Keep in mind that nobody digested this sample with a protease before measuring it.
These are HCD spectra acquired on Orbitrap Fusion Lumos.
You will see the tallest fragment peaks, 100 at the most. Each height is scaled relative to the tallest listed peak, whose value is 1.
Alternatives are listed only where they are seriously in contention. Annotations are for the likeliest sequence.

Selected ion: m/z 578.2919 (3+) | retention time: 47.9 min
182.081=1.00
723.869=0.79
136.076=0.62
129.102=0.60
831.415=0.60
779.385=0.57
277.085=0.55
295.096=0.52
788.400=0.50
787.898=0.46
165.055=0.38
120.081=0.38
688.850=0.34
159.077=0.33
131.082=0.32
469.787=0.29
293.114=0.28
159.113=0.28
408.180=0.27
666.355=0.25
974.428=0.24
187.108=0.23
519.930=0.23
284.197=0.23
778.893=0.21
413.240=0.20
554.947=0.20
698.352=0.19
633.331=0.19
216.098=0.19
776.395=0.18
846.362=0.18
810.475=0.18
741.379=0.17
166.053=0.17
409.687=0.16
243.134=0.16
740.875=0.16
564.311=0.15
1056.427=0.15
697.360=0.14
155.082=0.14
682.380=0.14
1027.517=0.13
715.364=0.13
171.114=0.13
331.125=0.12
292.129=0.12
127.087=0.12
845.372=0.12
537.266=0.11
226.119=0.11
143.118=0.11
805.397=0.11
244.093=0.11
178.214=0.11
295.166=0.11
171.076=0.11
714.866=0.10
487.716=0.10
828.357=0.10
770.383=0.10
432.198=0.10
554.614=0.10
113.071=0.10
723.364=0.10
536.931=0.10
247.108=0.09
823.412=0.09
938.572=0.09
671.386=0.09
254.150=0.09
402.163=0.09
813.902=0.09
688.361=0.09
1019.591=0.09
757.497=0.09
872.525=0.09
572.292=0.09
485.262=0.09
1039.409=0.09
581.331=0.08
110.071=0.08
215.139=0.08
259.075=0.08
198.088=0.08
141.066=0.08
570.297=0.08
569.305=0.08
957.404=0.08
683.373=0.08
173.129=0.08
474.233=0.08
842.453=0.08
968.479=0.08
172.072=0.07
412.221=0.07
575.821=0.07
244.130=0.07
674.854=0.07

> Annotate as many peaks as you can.
182.081 (y1), 295.166 (y2), 581.331 (y5), 682.380 (y6), 810.475 (y7), 938.572 (y8), 469.787 (y8++), 666.355 (y11++), 723.869 (y12++), 787.898 (y13++), 831.415 (y14++), 554.614 (y14+++), 159.077 (b2), 402.163 (b4), 776.395 (b14++), 714.866 (y12-H2O++), 778.893 (y13-H2O++), 779.385 (y13-NH3++), 141.066 (b2-H2O), 131.082 (a2), 572.292 (prec-H2O+++), 331.125 (internal SQD), 120.081 (Imm-F), 136.076 (Imm-Y), 715.364 (y12-H2O++ iso1), 788.400 (y13++ iso1)

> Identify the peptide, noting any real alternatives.
ASQDMFDKKTKASLY
Posterior probability: 99%